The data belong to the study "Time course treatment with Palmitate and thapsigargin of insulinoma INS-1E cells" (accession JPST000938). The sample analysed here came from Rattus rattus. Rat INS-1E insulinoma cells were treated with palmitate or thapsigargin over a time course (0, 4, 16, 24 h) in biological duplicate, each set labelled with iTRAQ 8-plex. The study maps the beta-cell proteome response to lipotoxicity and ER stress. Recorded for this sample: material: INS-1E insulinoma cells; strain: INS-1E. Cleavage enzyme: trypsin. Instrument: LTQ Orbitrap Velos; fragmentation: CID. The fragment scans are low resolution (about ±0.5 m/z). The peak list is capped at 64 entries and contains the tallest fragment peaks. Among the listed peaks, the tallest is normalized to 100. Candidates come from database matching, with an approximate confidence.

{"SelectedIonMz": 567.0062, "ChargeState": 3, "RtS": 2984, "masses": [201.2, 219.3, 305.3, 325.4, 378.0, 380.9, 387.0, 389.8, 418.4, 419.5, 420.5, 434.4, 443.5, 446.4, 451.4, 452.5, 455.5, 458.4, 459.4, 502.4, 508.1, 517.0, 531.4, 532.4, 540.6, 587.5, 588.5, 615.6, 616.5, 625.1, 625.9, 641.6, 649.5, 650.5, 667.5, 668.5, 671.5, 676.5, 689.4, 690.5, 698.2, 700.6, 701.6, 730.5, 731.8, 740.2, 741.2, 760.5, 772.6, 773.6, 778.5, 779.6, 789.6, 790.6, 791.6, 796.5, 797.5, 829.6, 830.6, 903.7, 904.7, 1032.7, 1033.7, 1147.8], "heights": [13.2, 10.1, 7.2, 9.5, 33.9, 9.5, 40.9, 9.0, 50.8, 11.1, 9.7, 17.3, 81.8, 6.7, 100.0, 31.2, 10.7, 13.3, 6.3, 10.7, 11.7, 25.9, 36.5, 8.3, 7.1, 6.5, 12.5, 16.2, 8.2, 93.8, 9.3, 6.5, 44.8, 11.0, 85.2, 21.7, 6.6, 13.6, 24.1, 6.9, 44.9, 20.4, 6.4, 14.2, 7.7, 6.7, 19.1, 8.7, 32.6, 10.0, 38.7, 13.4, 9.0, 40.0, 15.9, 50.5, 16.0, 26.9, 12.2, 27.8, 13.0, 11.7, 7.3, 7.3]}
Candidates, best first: {"(+304.21)-ILGTTLEDTK(+304.21)": "99%"}
Modified residues: an iTRAQ 8-plex tag on the N-terminus and an iTRAQ 8-plex tag on K10; Molecular formula: C61[13C]14H131N17[15N]2O24; Theoretical neutral mass: 1698.0025 Da; Precursor error: -3.4 ppm; Explained intensity: 71%; Bond coverage: 9 of 9; Measured neutral mass: 1697.997 Da; Order not fixed by the main ion series: none
Annotated peaks:
- 387.0: b5-H2O++
- 418.4: b1
- 419.5: b1 iso1
- 434.4: y1-NH3
- 443.5: b6-H2O++
- 446.4: y5-H2O++
- 451.4: y1
- 455.5: y5++
- 508.1: b7-H2O++
- 517.0: b7++
- 531.4: b2
- 532.4: b2 iso1
- 588.5: b3
- 625.1: b9++
- 641.6: y9++
- 649.5: y3-H2O
- 667.5: y3
- 668.5: y3 iso1
- 671.5: b4-H2O
- 689.4: b4
- 690.5: b4 iso1
- 772.6: b5-H2O
- 773.6: b5-H2O iso1
- 778.5: y4-H2O
- 779.6: y4-H2O iso1
- 790.6: b5
- 791.6: b5 iso1
- 796.5: y4
- 797.5: y4 iso1
- 903.7: b6
- 904.7: b6 iso1
- 1032.7: b7
- 1033.7: b7 iso1
- 1147.8: b8